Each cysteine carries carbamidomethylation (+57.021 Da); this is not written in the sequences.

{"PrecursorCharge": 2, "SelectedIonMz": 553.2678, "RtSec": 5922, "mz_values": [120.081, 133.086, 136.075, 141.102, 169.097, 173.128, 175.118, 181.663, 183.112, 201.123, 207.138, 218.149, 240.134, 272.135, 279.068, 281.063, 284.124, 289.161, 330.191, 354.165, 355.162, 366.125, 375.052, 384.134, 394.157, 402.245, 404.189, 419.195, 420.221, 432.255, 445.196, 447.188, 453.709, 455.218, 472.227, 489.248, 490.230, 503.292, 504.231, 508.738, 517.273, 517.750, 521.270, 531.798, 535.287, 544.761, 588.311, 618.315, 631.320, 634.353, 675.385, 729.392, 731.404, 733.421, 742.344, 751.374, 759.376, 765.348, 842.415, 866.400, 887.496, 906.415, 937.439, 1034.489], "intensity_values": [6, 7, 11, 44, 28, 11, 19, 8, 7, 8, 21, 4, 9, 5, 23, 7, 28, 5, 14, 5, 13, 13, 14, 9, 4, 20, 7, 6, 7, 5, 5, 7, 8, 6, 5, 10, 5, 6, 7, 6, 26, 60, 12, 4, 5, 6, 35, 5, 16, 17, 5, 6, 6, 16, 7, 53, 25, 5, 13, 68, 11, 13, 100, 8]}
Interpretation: APADYADLNR
Probability correct: 0.99
PTMs: none
Molecular formula: C47H72N14O17
Calculated monoisotopic mass: 1104.5200 Da
Precursor mass error: +1.0 ppm
Explained intensity: 57%
Bond coverage: 9 of 9
Organism: Mycobacterium tuberculosis
Observed mass: 1104.521 Da
Residues whose order the peaks leave open: none
Peak labels:
immonium Y: 136.075
a2: 141.102
b2: 169.097
y1: 175.118
b3: 240.134
y2-NH3: 272.135
int(PAD): 284.124
y2: 289.161
b4: 355.162
y3: 402.245
int(PADY): 447.188
y9-H2O²⁺: 508.738
y4: 517.273
y9²⁺: 517.750
y5: 588.311
y6: 751.374
y7: 866.400
y8: 937.439
y9: 1034.489

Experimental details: The material is from Mycobacterium tuberculosis H37Rv. Proteins were proteolysed with trypsin. Source instrument: Orbitrap Eclipse.